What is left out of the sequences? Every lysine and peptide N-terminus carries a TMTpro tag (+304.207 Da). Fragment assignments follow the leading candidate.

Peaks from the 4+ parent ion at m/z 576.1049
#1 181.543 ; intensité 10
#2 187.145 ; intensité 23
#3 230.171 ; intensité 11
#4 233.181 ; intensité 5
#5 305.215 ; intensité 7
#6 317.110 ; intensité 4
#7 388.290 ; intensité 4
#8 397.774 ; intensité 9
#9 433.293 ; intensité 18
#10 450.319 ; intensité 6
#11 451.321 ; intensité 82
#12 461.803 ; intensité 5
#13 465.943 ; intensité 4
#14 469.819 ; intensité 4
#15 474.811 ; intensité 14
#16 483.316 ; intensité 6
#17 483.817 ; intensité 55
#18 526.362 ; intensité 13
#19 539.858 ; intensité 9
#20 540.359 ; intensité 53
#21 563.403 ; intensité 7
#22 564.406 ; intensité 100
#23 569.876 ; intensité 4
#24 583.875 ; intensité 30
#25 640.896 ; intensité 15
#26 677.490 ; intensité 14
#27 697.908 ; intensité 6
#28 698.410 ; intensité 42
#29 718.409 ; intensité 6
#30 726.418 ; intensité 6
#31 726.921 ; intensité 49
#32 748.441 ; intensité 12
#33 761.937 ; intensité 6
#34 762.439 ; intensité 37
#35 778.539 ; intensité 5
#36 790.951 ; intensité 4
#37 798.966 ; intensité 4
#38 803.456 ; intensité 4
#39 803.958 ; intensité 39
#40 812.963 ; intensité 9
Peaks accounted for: 451.321 (y1); 564.406 (y2); 677.490 (y3); 778.539 (y4); 397.774 (b2 2+); 433.293 (b3 2+); 483.817 (b4 2+); 540.359 (b5 2+); 583.875 (b6 2+); 640.896 (b7 2+); 698.410 (b8 2+); 726.921 (b9 2+); 762.439 (b10 2+); 812.963 (b11 2+); 474.811 (b4-H2O 2+); 718.409 (b9-NH3 2+); 803.958 (b11-H2O 2+); 317.110 (int. SND); 305.215 (whole tag)
Candidate: GKATISNDGATILK
Probability correct: 0.99
Could also be: none found
Chemical formula: C83[13C]21H180N20[15N]6O30; Calculated monoisotopic mass: 2300.3885 Da; Error: +0.9 ppm; Explained intensity: 79%; Backbone bonds with an ion: 12 of 13; Source protein: T-complex protein 1 subunit eta (Cct7, P80313); Location: 54-67; Protein's organism: Mus musculus

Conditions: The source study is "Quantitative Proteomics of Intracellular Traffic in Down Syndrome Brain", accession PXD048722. Sampled organism(s): Mus musculus. Cortex synaptic (Triton-insoluble) fraction; urea/thiourea extraction, barocycler trypsin digestion, TMTpro 16plex labelling, high-pH reversed-phase fractionation with concatenation; nanoLC C18 on Orbitrap Eclipse with FAIMS (CV -45/-60/-75), HCD MS2. Protease used: trypsin.